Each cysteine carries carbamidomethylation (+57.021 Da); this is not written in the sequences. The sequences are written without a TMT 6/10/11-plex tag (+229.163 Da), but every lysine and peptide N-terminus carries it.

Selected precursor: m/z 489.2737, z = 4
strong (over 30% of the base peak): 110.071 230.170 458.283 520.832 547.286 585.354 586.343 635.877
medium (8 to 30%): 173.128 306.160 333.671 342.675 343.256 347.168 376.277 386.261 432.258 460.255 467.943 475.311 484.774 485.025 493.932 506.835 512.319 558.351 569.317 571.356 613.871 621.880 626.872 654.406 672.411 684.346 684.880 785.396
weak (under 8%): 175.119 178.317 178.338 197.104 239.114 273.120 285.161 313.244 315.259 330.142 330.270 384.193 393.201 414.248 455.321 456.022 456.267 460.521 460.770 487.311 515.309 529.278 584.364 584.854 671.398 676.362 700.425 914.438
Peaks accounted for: 347.168 -> y3 +GRD; 460.255 -> y4 +I; 547.286 -> y5 +S; 684.346 -> y6 +H; 342.675 -> y6(2+); 785.396 -> y7 +T; 393.201 -> y7(2+); 914.438 -> y8 +E; 684.880 -> y10(2+) +PK; 343.256 -> b1 +I; 458.283 -> b2 +D; 586.343 -> b3 +Q; 520.832 -> b5(2+) +PK; 585.354 -> b6(2+) +E; 635.877 -> b7(2+) +T; 273.120 -> y2-NH3; 330.142 -> y3-NH3; 529.278 -> y5-H2O; 333.671 -> y6-H2O(2+); 384.193 -> y7-H2O(2+); 676.362 -> y10-NH3(2+); 569.317 -> b3-NH3; 512.319 -> b5-NH3(2+); 626.872 -> b7-H2O(2+); 315.259 -> a1; 558.351 -> a3; 484.774 -> prec-H2O(4+); 485.025 -> prec-NH3(4+); 239.114 -> int(TH); 414.248 -> int(SIGR); 455.321 -> int(PK); 487.311 -> int(KE); 584.364 -> int(PKE); 110.071 -> imm. H; 230.170 -> whole tag
Match: IDQPKETHSIGRD
Probability correct: 0.99
Mods: only the fixed ones
Molecular formula: C78[13C]8H142N22[15N]2O27
Precursor mass error: -1.5 ppm
Intensity explained: 72%
Source protein: Ester hydrolase C11orf54 (C11orf54, Q9H0W9)
Protein's organism: Homo sapiens
Measured neutral mass: 1953.066 Da

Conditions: The biological material was derived from Homo sapiens. Conditions of this sample: material: cultured cells. The peptides result from digestion with trypsin. Spectra from Orbitrap Fusion Lumos, fragmentation method HCD.